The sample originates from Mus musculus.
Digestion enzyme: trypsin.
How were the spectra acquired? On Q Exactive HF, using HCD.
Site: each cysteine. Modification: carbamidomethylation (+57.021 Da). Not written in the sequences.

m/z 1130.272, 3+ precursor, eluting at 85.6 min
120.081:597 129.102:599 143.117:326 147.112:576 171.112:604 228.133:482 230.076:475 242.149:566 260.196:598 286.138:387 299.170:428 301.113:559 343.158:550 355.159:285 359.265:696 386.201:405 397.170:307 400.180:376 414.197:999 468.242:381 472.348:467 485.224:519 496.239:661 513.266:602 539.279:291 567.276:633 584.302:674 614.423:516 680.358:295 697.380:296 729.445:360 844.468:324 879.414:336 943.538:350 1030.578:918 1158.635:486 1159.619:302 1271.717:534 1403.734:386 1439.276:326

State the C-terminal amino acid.
Residue: lysine (K).

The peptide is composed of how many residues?
31 amino acid residues.

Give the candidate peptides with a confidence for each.
VADNLAIQLTTVTEDKYEILQSVDDAAIVIK (99%)

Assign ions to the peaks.
129.102 → y1-18
143.117 → a2
147.112 → y1
171.112 → b2
228.133 → int. NL
230.076 → int. DN
242.149 → int. IQ
260.196 → y2
286.138 → b3
299.170 → int. NLA
301.113 → int. ADN
343.158 → int. DNL
359.265 → y3
400.180 → b4
414.197 → int. ADNL
472.348 → y4
496.239 → b5-17
513.266 → b5
567.276 → b6-17
584.302 → b6
614.423 → y6
680.358 → b7-17
697.380 → b7
729.445 → y7
844.468 → y8
943.538 → y9
1030.578 → y10
1158.635 → y11
1271.717 → y12

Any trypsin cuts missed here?
The chain stayed uncut after K16, which makes 1.